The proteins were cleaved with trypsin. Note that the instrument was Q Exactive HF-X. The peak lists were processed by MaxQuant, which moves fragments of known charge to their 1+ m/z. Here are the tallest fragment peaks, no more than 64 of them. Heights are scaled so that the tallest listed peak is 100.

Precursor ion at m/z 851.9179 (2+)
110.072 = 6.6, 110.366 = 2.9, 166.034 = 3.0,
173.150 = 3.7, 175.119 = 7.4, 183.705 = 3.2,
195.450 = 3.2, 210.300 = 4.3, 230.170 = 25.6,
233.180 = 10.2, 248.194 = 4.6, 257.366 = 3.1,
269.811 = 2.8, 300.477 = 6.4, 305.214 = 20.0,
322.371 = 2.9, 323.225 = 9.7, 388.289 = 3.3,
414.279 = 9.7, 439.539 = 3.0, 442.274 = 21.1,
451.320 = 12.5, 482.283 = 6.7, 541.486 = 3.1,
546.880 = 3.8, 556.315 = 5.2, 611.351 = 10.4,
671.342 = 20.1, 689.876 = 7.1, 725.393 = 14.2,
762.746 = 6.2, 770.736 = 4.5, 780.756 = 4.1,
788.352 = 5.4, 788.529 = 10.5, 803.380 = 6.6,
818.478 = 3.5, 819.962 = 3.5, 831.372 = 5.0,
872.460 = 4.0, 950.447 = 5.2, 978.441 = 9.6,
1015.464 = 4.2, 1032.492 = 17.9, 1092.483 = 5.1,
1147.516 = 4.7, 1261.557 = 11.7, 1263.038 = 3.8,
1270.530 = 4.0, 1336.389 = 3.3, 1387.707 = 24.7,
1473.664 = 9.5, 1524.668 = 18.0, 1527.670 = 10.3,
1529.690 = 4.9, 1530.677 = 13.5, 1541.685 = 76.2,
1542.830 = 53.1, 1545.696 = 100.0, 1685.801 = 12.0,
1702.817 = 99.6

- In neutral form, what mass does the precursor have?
  1701.821 Da, calculated as (m/z − 1.00728) × 2.

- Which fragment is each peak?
  451.320 -> y1, 611.351 -> y2, 725.393 -> y3, 872.460 -> y4, 1032.492 -> y5, 1147.516 -> y6, 1261.557 -> y7, 442.274 -> b1, 556.315 -> b2, 671.342 -> b3, 831.372 -> b4, 978.441 -> b5, 1092.483 -> b6, 1015.464 -> y5-NH3, 414.279 -> a1, 803.380 -> a4, 950.447 -> a5, 1702.817 -> precursor, 110.072 -> immonium H, 305.214 -> tag ion

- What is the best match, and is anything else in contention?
  - [TMTpro]-HNDC[Carbamidomethyl]FNC[Carbamidomethyl]K[TMTpro] (high, 99%)

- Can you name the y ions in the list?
  y1, y2, y3, y4, y5, y6 and y7.

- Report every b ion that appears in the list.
  b1, b2, b3, b4, b5 and b6.

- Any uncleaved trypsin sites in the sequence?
  Missed cleavages: none.